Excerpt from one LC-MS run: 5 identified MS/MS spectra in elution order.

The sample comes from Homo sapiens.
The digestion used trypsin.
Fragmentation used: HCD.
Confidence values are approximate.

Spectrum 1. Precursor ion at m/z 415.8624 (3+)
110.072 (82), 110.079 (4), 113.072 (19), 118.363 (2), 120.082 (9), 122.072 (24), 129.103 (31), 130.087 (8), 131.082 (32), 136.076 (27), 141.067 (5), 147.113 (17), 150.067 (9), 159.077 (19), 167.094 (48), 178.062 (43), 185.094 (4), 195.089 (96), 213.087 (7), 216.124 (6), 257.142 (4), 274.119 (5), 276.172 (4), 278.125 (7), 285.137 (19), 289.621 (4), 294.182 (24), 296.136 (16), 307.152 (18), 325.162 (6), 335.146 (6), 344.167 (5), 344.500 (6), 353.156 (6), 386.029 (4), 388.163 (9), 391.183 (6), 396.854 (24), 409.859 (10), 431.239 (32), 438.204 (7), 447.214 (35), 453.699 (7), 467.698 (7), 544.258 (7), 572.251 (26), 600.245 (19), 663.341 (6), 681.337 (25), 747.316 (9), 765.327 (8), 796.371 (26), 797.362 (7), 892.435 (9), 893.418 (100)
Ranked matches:
1) GTGHPN[Deamidated]SYHFK - secure, 99%
Matched intensity: 80%; Precursor neutral mass: 1244.565 Da
Ions assigned: 110.072 [imm H], 120.082 [imm F], 129.103 [y1-H2O], 130.087 [y1-NH3], 131.082 [a2], 136.076 [imm Y], 141.067 [b2-H2O], 147.113 [y1], 159.077 [b2], 167.094 [int GH-CO], 185.094 [int PN[Deamidated]-CO], 195.089 [int GH], 213.087 [int PN[Deamidated]], 216.124 [y3^2+], 257.142 [int HF-CO], 274.119 [b6-H2O^2+], 276.172 [y2-H2O], 278.125 [int TGH-H2O], 285.137 [int HF], 294.182 [y2], 296.136 [int TGH], 325.162 [a4], 335.146 [b4-H2O], 344.167 [y8^3+], 344.500 [y8^3+ isotope], 353.156 [b4], 388.163 [int SYH], 396.854 [y10^3+], 409.859 [precursor-H2O^3+], 431.239 [y3], 438.204 [y7-H2O^2+], 447.214 [y7^2+], 467.698 [b9-H2O^2+], 544.258 [y9^2+], 600.245 [int PN[Deamidated]SYH], 681.337 [y5], 747.316 [int PN[Deamidated]SYHF], 796.371 [y6], 893.418 [y7]

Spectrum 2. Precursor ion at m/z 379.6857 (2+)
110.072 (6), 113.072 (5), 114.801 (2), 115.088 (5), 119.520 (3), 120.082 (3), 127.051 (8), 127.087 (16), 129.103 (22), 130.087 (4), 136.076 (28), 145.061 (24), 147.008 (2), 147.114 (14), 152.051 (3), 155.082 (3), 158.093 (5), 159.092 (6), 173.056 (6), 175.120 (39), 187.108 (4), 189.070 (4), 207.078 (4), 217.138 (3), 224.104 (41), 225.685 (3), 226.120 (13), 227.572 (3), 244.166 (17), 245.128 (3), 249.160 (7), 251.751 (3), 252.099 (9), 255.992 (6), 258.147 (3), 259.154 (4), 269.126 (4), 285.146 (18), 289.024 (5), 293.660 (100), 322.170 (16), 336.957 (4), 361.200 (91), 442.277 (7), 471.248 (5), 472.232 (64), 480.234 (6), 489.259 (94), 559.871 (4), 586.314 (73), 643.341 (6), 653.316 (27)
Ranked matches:
1) DGPQWR - secure, 99%
Matched intensity: 68%; Precursor neutral mass: 757.357 Da
Ions assigned: 127.087 [int GP-CO], 145.061 [a2], 155.082 [int GP], 158.093 [y1-NH3], 159.092 [imm W], 173.056 [b2], 175.120 [y1], 226.120 [int PQ], 252.099 [b3-H2O], 285.146 [y4-NH3^2+], 293.660 [y4^2+], 322.170 [y5^2+], 361.200 [y2], 471.248 [y3-H2O], 472.232 [y3-NH3], 489.259 [y3], 586.314 [y4]

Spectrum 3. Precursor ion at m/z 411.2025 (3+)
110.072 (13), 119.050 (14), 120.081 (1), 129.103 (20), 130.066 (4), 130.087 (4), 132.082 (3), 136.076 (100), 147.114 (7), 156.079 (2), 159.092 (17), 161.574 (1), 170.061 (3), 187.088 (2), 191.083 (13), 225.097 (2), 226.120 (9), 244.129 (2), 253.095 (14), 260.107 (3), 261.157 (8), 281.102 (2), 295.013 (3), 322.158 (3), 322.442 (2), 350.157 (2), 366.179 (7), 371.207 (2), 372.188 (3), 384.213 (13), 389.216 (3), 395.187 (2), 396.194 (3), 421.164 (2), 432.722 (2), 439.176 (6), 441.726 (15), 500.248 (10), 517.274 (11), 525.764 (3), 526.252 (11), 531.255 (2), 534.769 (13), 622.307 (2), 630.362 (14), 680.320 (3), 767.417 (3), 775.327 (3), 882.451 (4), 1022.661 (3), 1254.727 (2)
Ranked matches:
1) YWN[Deamidated]HLQQNK - secure, 99%
Matched intensity: 77%; Precursor neutral mass: 1230.586 Da
Ions assigned: 110.072 [imm H], 129.103 [y1-H2O], 130.087 [y1-NH3], 136.076 [imm Y], 147.114 [y1], 159.092 [imm W], 225.097 [int N[Deamidated]H-CO], 244.129 [y2-NH3], 253.095 [int N[Deamidated]H], 261.157 [y2], 322.158 [a2], 366.179 [int N[Deamidated]HL], 371.207 [y3-H2O], 372.188 [y3-NH3], 384.213 [y6^2+], 389.216 [y3], 439.176 [int WN[Deamidated]H], 441.726 [y7^2+], 500.248 [y4-NH3], 517.274 [y4], 526.252 [y8-NH3^2+], 534.769 [y8^2+], 630.362 [y5], 767.417 [y6], 882.451 [y7]

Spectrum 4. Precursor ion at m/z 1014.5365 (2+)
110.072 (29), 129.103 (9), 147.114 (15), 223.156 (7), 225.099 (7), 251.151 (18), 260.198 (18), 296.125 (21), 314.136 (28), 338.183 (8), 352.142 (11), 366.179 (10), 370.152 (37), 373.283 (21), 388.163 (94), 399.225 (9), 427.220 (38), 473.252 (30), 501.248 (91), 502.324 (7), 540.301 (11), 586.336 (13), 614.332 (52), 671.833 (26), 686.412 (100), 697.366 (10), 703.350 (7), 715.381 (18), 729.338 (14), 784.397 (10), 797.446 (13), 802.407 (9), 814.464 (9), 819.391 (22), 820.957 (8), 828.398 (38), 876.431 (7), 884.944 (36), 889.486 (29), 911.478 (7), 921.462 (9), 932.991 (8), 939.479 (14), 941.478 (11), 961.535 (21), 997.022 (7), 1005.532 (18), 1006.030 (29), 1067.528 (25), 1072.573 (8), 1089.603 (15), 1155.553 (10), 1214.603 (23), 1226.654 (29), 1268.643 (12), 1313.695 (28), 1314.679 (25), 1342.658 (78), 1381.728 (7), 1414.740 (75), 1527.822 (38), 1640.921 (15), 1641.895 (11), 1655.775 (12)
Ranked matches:
1) YSHLITSHQFQPSELIK - secure, 99%
Matched intensity: 92%; Precursor neutral mass: 2027.058 Da
Ions assigned: 110.072 [imm H], 129.103 [y1-H2O], 147.114 [y1], 223.156 [int HL-CO], 225.099 [int SH], 251.151 [int HL], 260.198 [y2], 296.125 [int PSE-H2O], 314.136 [int PSE], 338.183 [int SHL], 370.152 [b3-H2O], 373.283 [y3], 388.163 [b3], 427.220 [int PSEL], 473.252 [a4], 501.248 [b4], 502.324 [y4], 540.301 [int PSELI], 586.336 [a5], 614.332 [b5], 671.833 [b11^2+], 686.412 [y6], 697.366 [b6-H2O], 715.381 [b6], 784.397 [b7-H2O], 797.446 [y7-NH3], 802.407 [b7], 814.464 [y7], 819.391 [b14-H2O^2+], 820.957 [y14^2+], 828.398 [b14^2+], 876.431 [b15-NH3^2+], 884.944 [b15^2+], 889.486 [y15^2+], 911.478 [a8], 921.462 [b8-H2O], 932.991 [y16^2+], 939.479 [b8], 941.478 [b16^2+], 961.535 [y8], 1005.532 [precursor-H2O^2+], 1006.030 [precursor-NH3^2+], 1067.528 [b9], 1072.573 [y9-NH3], 1089.603 [y9], 1214.603 [b10], 1226.654 [y10], 1313.695 [y11], 1342.658 [b11], 1414.740 [y12], 1527.822 [y13], 1640.921 [y14], 1655.775 [b14]

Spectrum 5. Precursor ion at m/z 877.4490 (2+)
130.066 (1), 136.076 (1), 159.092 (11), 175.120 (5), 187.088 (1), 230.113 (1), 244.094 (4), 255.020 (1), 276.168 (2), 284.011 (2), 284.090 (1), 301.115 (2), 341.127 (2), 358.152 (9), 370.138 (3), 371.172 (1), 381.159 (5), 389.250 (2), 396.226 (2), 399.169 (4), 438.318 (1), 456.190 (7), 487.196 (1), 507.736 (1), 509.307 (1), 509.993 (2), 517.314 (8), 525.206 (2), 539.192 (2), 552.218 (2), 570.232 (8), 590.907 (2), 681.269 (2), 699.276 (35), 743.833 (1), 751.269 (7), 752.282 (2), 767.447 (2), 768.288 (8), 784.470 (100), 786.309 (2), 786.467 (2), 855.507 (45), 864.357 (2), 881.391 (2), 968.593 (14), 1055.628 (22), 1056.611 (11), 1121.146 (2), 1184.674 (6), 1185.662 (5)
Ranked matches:
1) [Gln->pyro-Glu]-QTWGNESLAPGIQITR - secure, 99%
Matched intensity: 83%; Precursor neutral mass: 1752.883 Da
Ions assigned: 159.092 [imm W], 175.120 [y1], 244.094 [int NE], 276.168 [y2], 301.115 [int GNE], 358.152 [int WGN], 371.172 [a3], 381.159 [b3-H2O], 389.250 [y3], 396.226 [int PGIQ], 399.169 [b3], 456.190 [b4], 487.196 [int WGNE], 509.307 [int PGIQI], 517.314 [y4], 552.218 [b5-H2O], 570.232 [b5], 681.269 [b6-H2O], 699.276 [b6], 767.447 [y7-NH3], 784.470 [y7], 786.309 [b7], 855.507 [y8], 881.391 [b8-H2O], 968.593 [y9], 1055.628 [y10], 1184.674 [y11]